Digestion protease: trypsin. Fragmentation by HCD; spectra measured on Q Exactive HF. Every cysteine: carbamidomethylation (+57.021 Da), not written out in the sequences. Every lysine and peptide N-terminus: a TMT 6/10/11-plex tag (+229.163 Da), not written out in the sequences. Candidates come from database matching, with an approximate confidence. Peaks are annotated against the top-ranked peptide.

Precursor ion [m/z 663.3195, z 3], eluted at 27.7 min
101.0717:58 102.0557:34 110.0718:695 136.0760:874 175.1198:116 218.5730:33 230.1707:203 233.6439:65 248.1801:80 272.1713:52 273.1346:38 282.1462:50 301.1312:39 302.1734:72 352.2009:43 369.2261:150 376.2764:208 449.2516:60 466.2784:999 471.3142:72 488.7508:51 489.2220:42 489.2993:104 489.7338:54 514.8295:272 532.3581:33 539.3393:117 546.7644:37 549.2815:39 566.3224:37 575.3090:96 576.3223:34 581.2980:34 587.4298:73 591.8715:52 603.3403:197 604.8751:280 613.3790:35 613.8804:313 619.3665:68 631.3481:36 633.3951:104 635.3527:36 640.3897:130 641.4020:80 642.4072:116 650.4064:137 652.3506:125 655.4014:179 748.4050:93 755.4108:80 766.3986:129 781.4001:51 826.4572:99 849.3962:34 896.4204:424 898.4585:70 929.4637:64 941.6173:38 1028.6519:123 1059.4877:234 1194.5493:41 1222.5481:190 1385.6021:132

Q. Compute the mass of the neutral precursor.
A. First m/z − 1.00728, then × 3: 1986.937 Da.

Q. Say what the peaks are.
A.
ion	m/z
y1	175.1198
y2	272.1713
y3	369.2261
y4	466.2784
y4^2	233.6439
y5	603.3403
y5^2	302.1734
y6	766.3986
y7	929.4637
y8^2	546.7644
b4	652.3506
b5	781.4001
b6	896.4204
b7	1059.4877
b8	1222.5481
b9	1385.6021
y3-NH3	352.2009
y4-NH3	449.2516
a8	1194.5493
int YH-CO	273.1346
int YH	301.1312
E immonium	102.0557
H immonium	110.0718
Y immonium	136.0760
tag ion	230.1707

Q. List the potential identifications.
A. STAYEDYYYHPPPR
Confidence in the match: near certain, 99%